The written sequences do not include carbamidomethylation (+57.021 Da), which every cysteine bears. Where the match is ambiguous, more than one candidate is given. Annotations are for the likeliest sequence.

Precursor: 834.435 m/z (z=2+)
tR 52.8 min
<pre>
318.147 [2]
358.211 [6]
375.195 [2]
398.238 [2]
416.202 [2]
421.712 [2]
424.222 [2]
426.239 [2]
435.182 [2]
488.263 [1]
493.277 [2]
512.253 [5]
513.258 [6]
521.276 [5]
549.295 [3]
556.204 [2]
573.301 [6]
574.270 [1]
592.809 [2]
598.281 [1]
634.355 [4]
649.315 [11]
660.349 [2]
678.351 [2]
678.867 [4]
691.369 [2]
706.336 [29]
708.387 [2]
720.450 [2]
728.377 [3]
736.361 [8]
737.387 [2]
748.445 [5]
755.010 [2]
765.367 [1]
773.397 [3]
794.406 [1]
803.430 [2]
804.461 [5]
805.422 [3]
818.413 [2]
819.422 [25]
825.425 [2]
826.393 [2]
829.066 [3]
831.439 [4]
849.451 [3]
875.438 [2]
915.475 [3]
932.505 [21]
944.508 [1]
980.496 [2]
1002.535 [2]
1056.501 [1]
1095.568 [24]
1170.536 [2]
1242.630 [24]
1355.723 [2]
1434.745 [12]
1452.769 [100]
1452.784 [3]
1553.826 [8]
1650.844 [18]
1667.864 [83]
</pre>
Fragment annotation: 1452.769 [y12], 1667.864 [p], 706.336 [y6], 819.422 [y7], 1242.630 [y10], 1095.568 [y9], 932.505 [y8], 1434.745 [y12-H2O], 649.315 [y5], 1553.826 [y13], 736.361 [b6], 573.301 [b5], 358.211 [internal PLF], 521.276 [internal PLFY], 512.253 [y4], 634.355 [internal PLFYI], 831.439 [b7-H2O], 849.451 [b7], 915.475 [y8-NH3], 375.195 [y3], 426.239 [b4], 825.425 [p-H2O 2+], 1002.535 [b9-NH3], 678.351 [y11 2+], 424.222 [internal LFY], 398.238 [a4], 1355.723 [y11], 944.508 [b8-H2O]
First choice: NTPLFYIIGHHEAR (0.99)
Elemental formula: C77H114N22O20
Calculated mass: 1666.8580 Da
Backbone bonds with an ion: 11 of 13

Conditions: The proteins had been digested by trypsin. Run on timsTOF Pro.